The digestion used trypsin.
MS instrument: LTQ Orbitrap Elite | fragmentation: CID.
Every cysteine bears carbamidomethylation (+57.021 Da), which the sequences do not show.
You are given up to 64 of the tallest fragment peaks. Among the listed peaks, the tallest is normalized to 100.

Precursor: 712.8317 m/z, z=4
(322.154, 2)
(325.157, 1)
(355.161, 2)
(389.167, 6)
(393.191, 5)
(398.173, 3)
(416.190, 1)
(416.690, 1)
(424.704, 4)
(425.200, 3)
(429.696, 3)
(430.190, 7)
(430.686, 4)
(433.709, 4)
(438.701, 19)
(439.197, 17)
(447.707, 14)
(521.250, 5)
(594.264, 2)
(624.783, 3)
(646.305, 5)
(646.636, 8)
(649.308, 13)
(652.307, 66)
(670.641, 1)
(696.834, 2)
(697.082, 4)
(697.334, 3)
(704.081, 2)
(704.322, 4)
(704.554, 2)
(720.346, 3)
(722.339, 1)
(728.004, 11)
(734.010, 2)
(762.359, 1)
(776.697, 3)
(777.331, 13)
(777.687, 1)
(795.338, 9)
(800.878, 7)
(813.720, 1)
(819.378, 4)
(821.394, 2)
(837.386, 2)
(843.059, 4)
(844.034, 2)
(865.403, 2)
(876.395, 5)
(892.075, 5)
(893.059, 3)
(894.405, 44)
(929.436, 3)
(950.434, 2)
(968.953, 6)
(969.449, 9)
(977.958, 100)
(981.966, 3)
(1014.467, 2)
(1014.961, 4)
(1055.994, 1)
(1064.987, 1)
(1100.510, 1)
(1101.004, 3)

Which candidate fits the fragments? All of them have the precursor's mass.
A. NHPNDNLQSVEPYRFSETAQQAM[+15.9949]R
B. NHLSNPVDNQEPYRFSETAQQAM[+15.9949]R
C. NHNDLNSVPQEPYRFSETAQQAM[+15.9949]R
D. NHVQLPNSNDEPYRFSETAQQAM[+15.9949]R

Answer: C, NHNDLNSVPQEPYRFSETAQQAM[+15.9949]R. Matched ions (b and y): 19 for A, 20 for B, 27 for C and 19 for D.

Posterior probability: 0.99
Matched peaks: 322.154: y2+ | 325.157: y5++ | 355.161: int(PQE) | 389.167: b7-H2O++ | 393.191: y3+ | 398.173: b7++ | 438.701: b8-H2O++ | 439.197: b8-NH3++ | 447.707: b8++ | 521.250: y4+ | 594.264: b5+ | 624.783: b11++ | 649.308: y5+ | 652.307: y16+++ | 696.834: prec-CH4SO++++ | 697.082: prec-CH4SO++++ isotope | 697.334: prec-CH4SO++++ 2nd isotope | 720.346: y6+ | 734.010: b19+++ | 776.697: b20+++ | 777.331: b7-H2O+ | 795.338: b7+ | 800.878: y13++ | 819.378: b21+++ | 821.394: y7+ | 843.059: b22+++ | 865.403: y14++ | 876.395: b8-H2O+ | 892.075: b23+++ | 894.405: b8+ | 929.436: y15++ | 950.434: y8+ | 968.953: y16-H2O++ | 969.449: y16-NH3++ | 977.958: y16++ | 1014.467: b17++ | 1014.961: b17++ isotope | 1055.994: b18-H2O++ | 1064.987: b18++ | 1100.510: b19++ | 1101.004: b19++ isotope